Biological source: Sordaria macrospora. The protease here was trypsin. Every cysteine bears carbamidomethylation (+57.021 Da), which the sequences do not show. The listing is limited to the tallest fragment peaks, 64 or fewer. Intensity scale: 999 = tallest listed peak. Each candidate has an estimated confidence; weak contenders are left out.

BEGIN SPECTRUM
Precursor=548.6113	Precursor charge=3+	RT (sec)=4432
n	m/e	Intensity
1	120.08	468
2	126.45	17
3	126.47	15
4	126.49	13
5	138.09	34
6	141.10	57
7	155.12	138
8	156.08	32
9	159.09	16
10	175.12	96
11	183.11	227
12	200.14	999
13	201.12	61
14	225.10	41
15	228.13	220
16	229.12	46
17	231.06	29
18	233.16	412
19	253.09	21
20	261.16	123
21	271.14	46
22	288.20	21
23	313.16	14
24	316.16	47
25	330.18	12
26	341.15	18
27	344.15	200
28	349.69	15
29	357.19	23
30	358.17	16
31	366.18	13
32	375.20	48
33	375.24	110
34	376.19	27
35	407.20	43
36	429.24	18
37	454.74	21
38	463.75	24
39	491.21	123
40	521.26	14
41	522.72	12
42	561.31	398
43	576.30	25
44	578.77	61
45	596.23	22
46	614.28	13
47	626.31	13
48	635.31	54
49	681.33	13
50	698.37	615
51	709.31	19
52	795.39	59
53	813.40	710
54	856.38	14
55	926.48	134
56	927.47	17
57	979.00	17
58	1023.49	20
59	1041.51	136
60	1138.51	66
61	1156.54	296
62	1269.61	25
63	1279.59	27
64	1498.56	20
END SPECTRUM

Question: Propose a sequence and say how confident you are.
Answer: NLFLDDIN(+0.98)HWSLR
Posterior probability: 0.99

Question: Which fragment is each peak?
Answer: a2 (200.14), y6 (813.40), y5 (698.37), int. LF-CO (233.16), y4 (561.31), y9 (1156.54), int. SL-H2O (183.11), b2 (228.13), int. LDD (344.15), y8 (1041.51), y7 (926.48), int. FLDD (491.21), int. LF (261.16), y3 (375.24), y1 (175.12), int. SL (201.12), y9^2+ (578.77), y6-H2O (795.39), y10^2+ (635.31), int. LD (229.12), y6^2+ (407.20), int. N(+0.98)H-CO (225.10), int. DD (231.06), int. FLD (376.19), y7^2+ (463.75), b3-H2O (357.19), int. N(+0.98)H (253.09), y7-H2O^2+ (454.74), y2 (288.20), immonium W (159.09), b3-NH3 (358.17), y5^2+ (349.69), y8^2+ (521.26), y10-H2O^2+ (626.31)

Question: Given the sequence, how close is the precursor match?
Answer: The computed m/z is 548.6107; the error is therefore +1.0 ppm.